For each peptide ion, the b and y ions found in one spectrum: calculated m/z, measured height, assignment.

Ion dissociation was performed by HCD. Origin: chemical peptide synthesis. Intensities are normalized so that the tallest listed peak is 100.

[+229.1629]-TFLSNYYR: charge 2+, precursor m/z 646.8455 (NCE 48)
175.119, 100 <y(1)>
331.218, 77 <b(1)>
338.182, 13 <y(2)>
478.286, 95 <b(2)>
501.246, 9 <y(3)>
591.370, 50 <b(3)>
615.289, 4 <y(4)>
678.402, 23 <b(4)>
702.321, 6 <y(5)>
792.445, 15 <b(5)>

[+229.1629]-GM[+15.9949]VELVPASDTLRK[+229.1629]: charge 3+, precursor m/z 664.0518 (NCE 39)
266.692, 2 <y(2) 2+>
287.192, 19 <b(1)>
323.234, 7 <y(3) 2+>
373.758, 100 <y(4) 2+>
376.276, 66 <y(1)>
431.271, 6 <y(5) 2+>
434.227, 9 <b(2)>
474.787, 3 <y(6) 2+>
533.295, 10 <b(3)>
558.832, 66 <y(8) 2+>
608.367, 15 <y(9) 2+>
662.338, 27 <b(4)>
729.430, 15 <y(11) 2+>
746.509, 10 <y(4)>
775.422, 19 <b(5)>
778.964, 7 <y(12) 2+>
874.491, 10 <b(6)>
1019.605, 4 <y(7)>
1116.657, 46 <y(8)>
1215.726, 7 <y(9)>

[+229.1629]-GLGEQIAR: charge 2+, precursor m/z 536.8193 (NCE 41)
175.119, 94 <y(1)>
246.156, 12 <y(2)>
287.192, 19 <b(1)>
359.240, 7 <y(3)>
400.276, 23 <b(2)>
457.297, 32 <b(3)>
487.299, 26 <y(4)>
586.340, 81 <b(4)>
616.341, 3 <y(5)>
673.363, 17 <y(6)>
714.398, 100 <b(5)>
786.447, 8 <y(7)>
827.482, 17 <b(6)>

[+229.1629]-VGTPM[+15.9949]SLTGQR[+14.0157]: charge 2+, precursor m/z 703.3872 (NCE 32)
189.135, 54 <y(1)>
329.239, 86 <b(1)>
374.215, 13 <y(3)>
386.260, 29 <b(2)>
460.237, 6 <y(8) 2+>
475.262, 7 <y(4)>
487.308, 100 <b(3)>
588.346, 11 <y(5)>
675.378, 38 <y(6)>
731.396, 9 <b(5)>
818.428, 6 <b(6)>
919.467, 29 <y(8)>
931.512, 9 <b(7)>
1020.514, 4 <y(9)>
1032.560, 6 <b(8)>
1077.536, 26 <y(10)>
1089.581, 4 <b(9)>
1217.640, 11 <b(10)>

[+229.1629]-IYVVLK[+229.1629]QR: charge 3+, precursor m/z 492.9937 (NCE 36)
175.119, 30 <y(1)>
303.178, 4 <y(2)>
330.721, 1 <y(3) 2+>
343.254, 19 <b(1)>
387.263, 3 <y(4) 2+>
436.798, 5 <y(5) 2+>
486.332, 8 <y(6) 2+>
506.318, 28 <b(2)>
567.863, 38 <y(7) 2+>
587.902, 31 <b(6) 2+>
605.386, 37 <b(3)>
651.931, 21 <b(7) 2+>
660.435, 100 <y(3)>
704.454, 23 <b(4)>
773.519, 8 <y(4)>
817.539, 6 <b(5)>
872.588, 9 <y(5)>
971.656, 5 <y(6)>
1134.720, 8 <y(7)>

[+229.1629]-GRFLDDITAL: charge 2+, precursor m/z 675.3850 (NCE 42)
132.102, 8 <y(1)>
203.139, 6 <y(2)>
409.740, 28 <b(5) 2+>
443.293, 2 <b(2)>
467.253, 100 <b(6) 2+>
523.795, 5 <b(7) 2+>
574.319, 8 <b(8) 2+>
609.838, 2 <b(9) 2+>
647.325, 2 <y(6)>
703.445, 1 <b(4)>
818.472, 5 <b(5)>
933.499, 16 <b(6)>
1046.583, 2 <b(7)>

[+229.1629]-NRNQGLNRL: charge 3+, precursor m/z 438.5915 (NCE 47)
132.102, 15 <y(1)>
250.661, 27 <b(2) 2+>
288.203, 13 <y(2)>
307.682, 28 <b(3) 2+>
344.213, 100 <b(1)>
371.712, 33 <b(4) 2+>
400.222, 72 <b(5) 2+>
402.246, 97 <y(3)>
456.764, 18 <b(6) 2+>
500.314, 16 <b(2)>
513.786, 38 <b(7) 2+>
515.330, 18 <y(4)>
572.352, 44 <y(5)>
614.357, 21 <b(3)>
700.410, 15 <y(6)>
799.437, 11 <b(5)>
814.453, 9 <y(7)>

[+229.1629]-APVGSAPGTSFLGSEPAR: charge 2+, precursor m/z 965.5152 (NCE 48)
175.119, 66 <y(1)>
246.156, 5 <y(2)>
301.207, 100 <b(1)>
343.209, 78 <y(3)>
398.260, 19 <b(2)>
497.328, 12 <b(3)>
554.350, 17 <b(4)>
559.283, 5 <y(5)>
616.305, 10 <y(6)>
641.382, 23 <b(5)>
712.419, 17 <b(6)>
729.389, 8 <y(7)>
866.493, 2 <b(8)>
876.457, 5 <y(8)>
963.489, 4 <y(9)>
967.541, 1 <b(9)>
1064.537, 2 <y(10)>
1121.559, 3 <y(11)>
1218.611, 7 <y(12)>
1289.648, 1 <y(13)>
1433.702, 2 <y(15)>

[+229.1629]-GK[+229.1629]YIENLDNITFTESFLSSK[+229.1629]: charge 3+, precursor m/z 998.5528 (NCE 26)
376.276, 16 <y(1)>
460.802, 5 <b(4) 2+>
463.308, 25 <y(2)>
525.323, 9 <b(5) 2+>
550.340, 59 <y(3)>
582.345, 7 <b(6) 2+>
638.887, 13 <b(7) 2+>
663.424, 47 <y(4)>
688.369, 3 <y(10) 2+>
696.400, 56 <b(8) 2+>
753.422, 61 <b(9) 2+>
809.964, 100 <b(10) 2+>
860.488, 57 <b(11) 2+>
897.524, 36 <y(6)>
934.022, 27 <b(12) 2+>
984.546, 27 <b(13) 2+>
1026.567, 21 <y(7)>
1049.067, 30 <b(14) 2+>
1092.583, 20 <b(15) 2+>
1127.615, 28 <y(8)>
1166.117, 12 <b(16) 2+>
1222.659, 22 <b(17) 2+>
1266.175, 7 <b(18) 2+>
1274.683, 14 <y(9)>
1375.731, 21 <y(10)>
1391.793, 3 <b(8)>
1602.858, 4 <y(12)>

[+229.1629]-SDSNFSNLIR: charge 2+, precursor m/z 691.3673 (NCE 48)
175.119, 98 <y(1)>
288.203, 13 <y(2)>
317.202, 16 <b(1)>
401.287, 11 <y(3)>
432.229, 52 <b(2)>
515.330, 3 <y(4)>
519.261, 25 <b(3)>
602.362, 4 <y(5)>
633.304, 100 <b(4)>
749.430, 5 <y(6)>
780.373, 29 <b(5)>
863.473, 4 <y(7)>
867.405, 16 <b(6)>
950.505, 28 <y(8)>
981.448, 31 <b(7)>
1065.532, 3 <y(9)>